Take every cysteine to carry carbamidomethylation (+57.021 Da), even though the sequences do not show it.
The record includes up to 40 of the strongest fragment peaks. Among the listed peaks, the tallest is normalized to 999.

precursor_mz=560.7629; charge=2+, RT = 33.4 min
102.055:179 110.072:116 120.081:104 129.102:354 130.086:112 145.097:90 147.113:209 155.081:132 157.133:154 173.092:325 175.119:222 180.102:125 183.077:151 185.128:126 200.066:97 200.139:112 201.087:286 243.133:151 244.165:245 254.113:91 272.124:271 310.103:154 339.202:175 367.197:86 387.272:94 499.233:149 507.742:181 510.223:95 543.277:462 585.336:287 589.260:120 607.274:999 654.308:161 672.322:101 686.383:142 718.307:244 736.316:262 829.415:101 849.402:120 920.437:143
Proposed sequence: EAALEPSM(ox)EK
Certainty: confident
Mods: oxidation on M8 | Molecular formula: C46H77N11O19S | Theoretical neutral mass: 1119.5118 Da | Matched intensity: 65% | Bonds covered: 6 of 9 | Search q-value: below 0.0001 | Protein's organism: Mus musculus | Order not shown by the fragments: E1-A2, S7-E9
Interpreted peaks:
m/z 607.274: y5
m/z 543.277: y5-CH4SO
m/z 129.102: y1-H2O
m/z 173.092: a2
m/z 201.087: b2
m/z 272.124: b3
m/z 736.316: y6
m/z 718.307: y6-H2O
m/z 147.113: y1
m/z 102.055: a1
m/z 157.133: int. AL-CO
m/z 183.077: b2-H2O
m/z 243.133: int. LE
m/z 920.437: y8
m/z 185.128: int. AL
m/z 849.402: y7
m/z 589.260: y5-H2O
m/z 130.086: y1-NH3
m/z 672.322: y6-CH4SO
m/z 510.223: y4
m/z 254.113: b3-H2O
m/z 367.197: b4-H2O

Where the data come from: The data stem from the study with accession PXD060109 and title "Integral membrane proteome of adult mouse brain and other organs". Sample organism: Mus musculus. Experimental condition: genotype: wild type; material: kidney; extract: integral membrane fraction (carbonate-extracted); time: adult. The sample was digested using trypsin.